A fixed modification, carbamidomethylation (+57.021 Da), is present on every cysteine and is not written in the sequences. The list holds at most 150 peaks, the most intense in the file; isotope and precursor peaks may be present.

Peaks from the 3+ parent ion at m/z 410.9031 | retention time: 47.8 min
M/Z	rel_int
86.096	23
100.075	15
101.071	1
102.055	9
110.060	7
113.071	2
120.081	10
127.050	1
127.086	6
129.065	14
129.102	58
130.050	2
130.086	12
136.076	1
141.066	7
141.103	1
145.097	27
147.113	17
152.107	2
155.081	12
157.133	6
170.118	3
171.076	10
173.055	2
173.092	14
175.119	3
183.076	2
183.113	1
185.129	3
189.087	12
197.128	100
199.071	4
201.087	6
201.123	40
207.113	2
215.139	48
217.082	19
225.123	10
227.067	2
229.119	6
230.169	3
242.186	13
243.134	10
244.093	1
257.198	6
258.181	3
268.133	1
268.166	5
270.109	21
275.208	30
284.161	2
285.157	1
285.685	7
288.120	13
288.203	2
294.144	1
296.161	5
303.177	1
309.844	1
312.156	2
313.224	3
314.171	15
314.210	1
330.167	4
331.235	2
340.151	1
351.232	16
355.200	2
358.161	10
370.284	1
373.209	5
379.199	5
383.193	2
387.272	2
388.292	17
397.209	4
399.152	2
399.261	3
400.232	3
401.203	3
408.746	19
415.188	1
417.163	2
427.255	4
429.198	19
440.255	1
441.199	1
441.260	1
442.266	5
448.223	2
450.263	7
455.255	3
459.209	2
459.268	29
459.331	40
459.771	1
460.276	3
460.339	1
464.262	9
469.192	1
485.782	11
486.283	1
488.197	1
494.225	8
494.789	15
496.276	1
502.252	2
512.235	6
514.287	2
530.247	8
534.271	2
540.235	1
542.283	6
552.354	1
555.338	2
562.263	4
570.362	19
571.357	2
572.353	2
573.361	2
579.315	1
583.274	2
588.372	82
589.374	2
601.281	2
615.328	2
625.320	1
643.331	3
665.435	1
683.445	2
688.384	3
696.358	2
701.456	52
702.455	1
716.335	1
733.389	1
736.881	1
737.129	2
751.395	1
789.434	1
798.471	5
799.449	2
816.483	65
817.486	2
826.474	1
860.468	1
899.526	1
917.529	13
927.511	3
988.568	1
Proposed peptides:
  ELATDIEALKK: confident
Modified residues: none; Formula: C54H95N13O19; Precursor mass error: +0.6 ppm; Bonds covered: 9 of 10; Protein match: Cyanobacterial aminoacyl-tRNA synthetase CAAD domain-containing protein (KIW84_030197, A0A9D4XMP0); Location: 192-202; Residues whose order the peaks leave open: E1-L2
Fragment matches: y5 (588.372) | y7 (816.483) | y1-H2O (129.102) | y6 (701.456) | a2 (215.139) | y4 (459.331) | int. DI-CO (201.123) | y2 (275.208) | y8(2+) (459.268) | int. AT-CO (145.097) | imm(L/I) (86.096) | int. ATD-H2O (270.109) | int. TD (217.082) | int. DIEA (429.198) | y5-H2O (570.362) | y7(2+) (408.746) | y1 (147.113) | y3 (388.292) | y6(2+) (351.232) | y9(2+) (494.789) | b3 (314.171) | int. AT (173.092) | int. LK (242.186) | int. ATD (288.120) | y8 (917.529) | int. AT-H2O (155.081) | y1-NH3 (130.086) | int. TD-CO (189.087) | y9-H2O(2+) (485.782) | b2-H2O (225.123) | int. DIE (358.161) | b2 (243.134) | a1 (102.055) | b5 (530.247) | y8-H2O(2+) (450.263) | y5-H2O(2+) (285.685) | y2-H2O (257.198) | int. LA-CO (157.133) | b5-H2O (512.235) | int. DI (229.119) | int. EA (201.087) | int. EALK (442.266) | b3-H2O (296.161) | y7-H2O (798.471) | int. TD-H2O (199.071) | b4-H2O (397.209) | int. TDI (330.167) | int. IEAL (427.255) | int. ALK (313.224) | int. LATD (401.203) | y4(2+) (230.169) | b6 (643.331) | y7-NH3(2+) (400.232) | int. LA (185.129) | y2-NH3 (258.181) | int. EA-H2O (183.076) | y5 iso1 (589.374) | y7 iso1 (817.486) | y6-H2O (683.445) | int. TDI-H2O (312.156) | int. TDIE (459.209) | a5 (502.252) | int. DIE-H2O (340.151) | b6-H2O (625.320) | y6 iso1 (702.455) | y8-H2O (899.526) | y9-H2O(2+) iso1 (486.283) | y3-H2O (370.284) | y8(2+) iso1 (459.771) | y9 (988.568)

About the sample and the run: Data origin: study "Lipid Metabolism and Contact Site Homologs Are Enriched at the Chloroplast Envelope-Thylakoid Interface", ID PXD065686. Sample from Lathyrus oleraceus. Sample conditions: material: chloroplast membrane fraction; extract: sucrose gradient membrane fraction, in-gel tryptic digest. Peptides were produced with trypsin as the protease. MS used: Orbitrap Eclipse.